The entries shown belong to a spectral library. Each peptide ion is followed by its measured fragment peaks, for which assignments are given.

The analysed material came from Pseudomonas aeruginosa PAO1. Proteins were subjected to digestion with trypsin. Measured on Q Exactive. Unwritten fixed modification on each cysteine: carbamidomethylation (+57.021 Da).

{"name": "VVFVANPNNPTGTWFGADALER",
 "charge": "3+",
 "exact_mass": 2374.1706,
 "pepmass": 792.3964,
 "ions": [[1420.701, 29, "y13"], [1293.632, 15], [1292.640, 14], [1278.611, 30], [1222.588, 31, "y11"], [1149.573, 12], [1064.516, 17, "y9"], [1034.539, 12, "b10-H2O"], [947.508, 13], [878.431, 82, "y8"], [810.445, 36], [731.369, 100, "y7"], [697.362, 17], [689.843, 14], [674.348, 12, "y6"], [603.302, 12, "y5"], [582.339, 33], [517.772, 11], [488.282, 46, "y4"], [469.257, 13], [346.212, 40, "b3"], [346.173, 9], [326.145, 13, "internal-NPN"], [305.162, 14], [304.162, 10, "y2"], [298.152, 10], [264.134, 12], [247.108, 12], [219.149, 13], [213.087, 8], [212.103, 15, "internal-NP"], [205.097, 33], [199.144, 28, "b2"], [177.102, 34], [175.118, 42, "y1"], [171.149, 36, "a2"], [171.113, 7, "internal-VA"], [159.091, 50, "Imm-W"]]}
ID confidence: 99%

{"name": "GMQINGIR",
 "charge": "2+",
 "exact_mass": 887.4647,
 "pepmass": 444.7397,
 "ions": [[866.451, 6], [728.412, 5], [710.369, 6], [705.331, 2], [700.405, 20, "y6"], [683.380, 13, "y6-NH3"], [680.359, 4], [659.382, 5], [615.327, 7], [598.302, 2], [581.324, 5], [572.350, 28, "y5"], [532.289, 2], [517.303, 2], [468.294, 6], [459.267, 25, "y4"], [453.226, 3], [450.281, 3], [442.243, 8, "y4-NH3"], [432.258, 3], [429.092, 2], [396.189, 2], [389.208, 5], [387.199, 2], [372.997, 3], [370.997, 2], [365.192, 2], [359.027, 100], [345.224, 7, "y3"], [342.997, 7], [341.703, 11], [341.013, 9], [333.188, 2], [328.198, 2, "y3-NH3"], [322.186, 2], [317.129, 4, "b3"], [301.097, 2], [288.203, 3, "y2"], [285.155, 2, "internal-ING"], [261.123, 2], [244.166, 5], [237.123, 6], [234.090, 2], [233.128, 4], [228.134, 5], [225.042, 8], [223.063, 2], [214.154, 2], [201.124, 10], [200.138, 8], [197.129, 9], [189.069, 9, "b2"], [185.091, 2], [183.149, 2], [175.119, 19, "y1"], [175.107, 2], [173.128, 2], [171.112, 2], [167.055, 15], [161.074, 16, "a2"], [159.076, 3], [158.092, 5, "y1-NH3"], [157.133, 2], [157.097, 4]]}
ID confidence: 99%

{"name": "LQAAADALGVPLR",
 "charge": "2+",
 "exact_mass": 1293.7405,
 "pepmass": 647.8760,
 "ions": [[1053.602, 100, "y11"], [982.564, 22, "y10"], [911.526, 41, "y9"], [840.491, 16, "y8"], [744.388, 14], [725.460, 43, "y7"], [481.041, 15], [385.256, 23, "y3"], [313.187, 43, "b3"], [301.341, 11], [242.150, 58, "b2"], [201.121, 9], [175.118, 34, "y1"], [173.128, 44], [173.092, 14], [169.097, 15]]}
ID confidence: 99%